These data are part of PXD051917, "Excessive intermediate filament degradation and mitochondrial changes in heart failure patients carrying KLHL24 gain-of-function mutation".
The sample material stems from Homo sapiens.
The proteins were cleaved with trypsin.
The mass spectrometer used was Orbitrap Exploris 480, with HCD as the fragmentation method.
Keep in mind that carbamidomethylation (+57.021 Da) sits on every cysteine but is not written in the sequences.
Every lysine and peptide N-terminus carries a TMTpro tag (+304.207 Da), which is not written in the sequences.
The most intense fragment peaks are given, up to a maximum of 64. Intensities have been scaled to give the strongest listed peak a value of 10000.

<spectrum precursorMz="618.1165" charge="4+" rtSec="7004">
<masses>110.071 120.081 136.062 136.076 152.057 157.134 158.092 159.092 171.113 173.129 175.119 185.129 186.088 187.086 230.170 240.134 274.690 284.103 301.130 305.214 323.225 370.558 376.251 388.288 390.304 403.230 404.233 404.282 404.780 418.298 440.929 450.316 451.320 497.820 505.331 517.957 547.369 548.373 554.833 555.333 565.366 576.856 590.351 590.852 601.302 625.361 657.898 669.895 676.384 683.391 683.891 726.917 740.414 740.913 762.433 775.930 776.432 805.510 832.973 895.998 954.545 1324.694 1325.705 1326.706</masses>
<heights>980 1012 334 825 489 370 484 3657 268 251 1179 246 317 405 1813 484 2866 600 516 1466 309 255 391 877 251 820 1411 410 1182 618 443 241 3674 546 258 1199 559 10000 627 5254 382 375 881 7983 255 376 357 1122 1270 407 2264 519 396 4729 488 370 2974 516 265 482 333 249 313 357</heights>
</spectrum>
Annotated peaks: [(451.32, "y1"), (548.37, "y2"), (274.69, "y2++"), (805.51, "y5"), (376.25, "b1"), (404.78, "b2++"), (497.82, "b3++"), (555.33, "b4++"), (590.85, "b5++"), (683.89, "b6++"), (740.91, "b7++"), (776.43, "b8++"), (832.97, "b9++"), (896.00, "b11-H2O++"), (157.13, "int(AL-CO)"), (158.09, "int(NA-CO)"), (171.11, "int(LG)"), (185.13, "int(AL)"), (186.09, "int(NA)"), (301.13, "int(WN)"), (159.09, "imm(W)"), (305.21, "tag ion")]
Best hit: AKWDAWNALGSLPK, 99%
Calculated mass: 2468.4362 Da
Intensity explained: 67%
Cleavages seen: 11 of 13
Protein: Enoyl-CoA delta isomerase 2 (ECI2, O75521)
Location: 91-104
Observed mass: 2468.437 Da